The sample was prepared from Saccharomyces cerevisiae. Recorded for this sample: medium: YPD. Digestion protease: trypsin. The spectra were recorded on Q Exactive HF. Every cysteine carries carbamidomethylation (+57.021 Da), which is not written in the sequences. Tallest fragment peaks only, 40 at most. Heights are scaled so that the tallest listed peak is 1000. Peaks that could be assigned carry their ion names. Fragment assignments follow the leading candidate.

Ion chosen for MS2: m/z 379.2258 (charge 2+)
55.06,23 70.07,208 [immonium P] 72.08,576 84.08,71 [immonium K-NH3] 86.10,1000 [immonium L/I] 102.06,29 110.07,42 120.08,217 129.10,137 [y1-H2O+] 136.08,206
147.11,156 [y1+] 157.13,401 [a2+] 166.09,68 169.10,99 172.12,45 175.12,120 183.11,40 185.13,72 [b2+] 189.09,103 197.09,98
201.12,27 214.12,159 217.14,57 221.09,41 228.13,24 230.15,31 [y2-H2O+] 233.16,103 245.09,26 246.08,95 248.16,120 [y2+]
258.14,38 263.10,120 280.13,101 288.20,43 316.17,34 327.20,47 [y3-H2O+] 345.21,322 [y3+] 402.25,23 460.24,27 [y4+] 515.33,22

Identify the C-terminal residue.
Lysine, symbol K.

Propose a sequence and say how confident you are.
ALLDPTK
Posterior probability: 0.95
Not ruled out: none close

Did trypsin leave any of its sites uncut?
It has none.

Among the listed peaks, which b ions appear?
b2.

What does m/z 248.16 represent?
m/z 248.16 represents y2+, namely the last 2 residues (TK), charge 1+.

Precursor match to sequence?
The theoretical value, m/z 379.2264, yields a relative error of -1.5 ppm.